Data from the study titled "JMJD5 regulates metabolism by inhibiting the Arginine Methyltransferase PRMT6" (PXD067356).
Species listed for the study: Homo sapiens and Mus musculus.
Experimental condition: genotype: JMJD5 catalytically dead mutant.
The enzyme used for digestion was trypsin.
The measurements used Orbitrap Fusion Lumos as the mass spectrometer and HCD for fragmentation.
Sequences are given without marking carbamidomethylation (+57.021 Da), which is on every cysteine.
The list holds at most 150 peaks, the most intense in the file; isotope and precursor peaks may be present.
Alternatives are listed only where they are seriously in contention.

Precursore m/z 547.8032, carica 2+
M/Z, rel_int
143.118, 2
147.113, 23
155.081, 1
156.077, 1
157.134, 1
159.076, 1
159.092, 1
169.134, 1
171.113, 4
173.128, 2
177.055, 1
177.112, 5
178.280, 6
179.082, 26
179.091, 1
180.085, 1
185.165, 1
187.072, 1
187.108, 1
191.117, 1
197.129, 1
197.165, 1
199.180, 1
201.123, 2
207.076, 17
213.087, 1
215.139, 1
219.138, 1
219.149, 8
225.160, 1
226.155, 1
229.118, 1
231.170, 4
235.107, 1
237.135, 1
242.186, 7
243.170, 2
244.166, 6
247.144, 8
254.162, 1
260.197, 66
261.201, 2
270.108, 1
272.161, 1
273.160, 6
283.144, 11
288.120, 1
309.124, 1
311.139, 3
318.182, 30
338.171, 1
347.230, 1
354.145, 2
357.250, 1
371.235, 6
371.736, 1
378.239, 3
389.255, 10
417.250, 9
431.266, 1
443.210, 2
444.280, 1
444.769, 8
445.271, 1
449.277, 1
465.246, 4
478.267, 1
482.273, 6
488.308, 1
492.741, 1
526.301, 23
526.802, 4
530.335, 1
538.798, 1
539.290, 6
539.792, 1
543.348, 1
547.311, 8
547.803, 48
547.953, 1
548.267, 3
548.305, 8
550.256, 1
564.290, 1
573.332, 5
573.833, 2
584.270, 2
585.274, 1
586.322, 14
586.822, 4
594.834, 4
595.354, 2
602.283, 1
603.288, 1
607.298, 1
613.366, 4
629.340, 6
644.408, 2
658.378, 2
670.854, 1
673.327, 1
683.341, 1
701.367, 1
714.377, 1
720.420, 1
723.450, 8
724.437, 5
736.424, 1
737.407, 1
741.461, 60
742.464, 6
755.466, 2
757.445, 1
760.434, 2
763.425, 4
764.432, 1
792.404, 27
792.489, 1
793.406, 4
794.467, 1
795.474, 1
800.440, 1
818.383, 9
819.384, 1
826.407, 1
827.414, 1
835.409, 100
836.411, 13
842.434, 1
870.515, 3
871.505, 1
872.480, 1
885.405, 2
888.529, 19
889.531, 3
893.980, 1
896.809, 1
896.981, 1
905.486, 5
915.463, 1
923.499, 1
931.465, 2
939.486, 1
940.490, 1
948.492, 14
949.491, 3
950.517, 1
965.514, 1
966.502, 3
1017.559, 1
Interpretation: (carb)-YFPRLDLK
Probability: 85%
Other contenders: none found
PTMs: carbamylation on the N-terminus; Elemental formula: C52H79N13O13; Calculated mass: 1093.5920 Da; Mass error: -0.2 ppm; Observed mass: 1093.592 Da; Residues the ladder does not order: L5-D6
Peak labels:
- 147.11: y1
- 179.08: a1
- 180.09: a1 M+1
- 201.12: internal LD-CO
- 207.08: b1
- 229.12: internal LD
- 242.19: y2-H2O
- 243.17: y2-NH3
- 254.16: internal PR
- 260.20: y2
- 261.20: y2 M+1
- 354.15: b2
- 371.24: y6++
- 371.74: y6++ M+1
- 444.77: y7++
- 445.27: y7++ M+1
- 482.27: internal PRLD
- 488.31: y4
- 538.80: precursor-H2O++
- 539.29: precursor-NH3++
- 539.79: precursor-NH3++ M+1
- 547.80: precursor++
- 548.31: precursor++ M+1
- 595.35: internal PRLDL
- 607.30: b4
- 644.41: y5
- 723.45: y6-H2O
- 724.44: y6-NH3
- 741.46: y6
- 742.46: y6 M+1
- 818.38: b6-NH3
- 819.38: b6-NH3 M+1
- 835.41: b6
- 836.41: b6 M+1
- 870.52: y7-H2O
- 871.51: y7-NH3
- 888.53: y7
- 889.53: y7 M+1
- 931.47: b7-NH3
- 948.49: b7
- 949.49: b7 M+1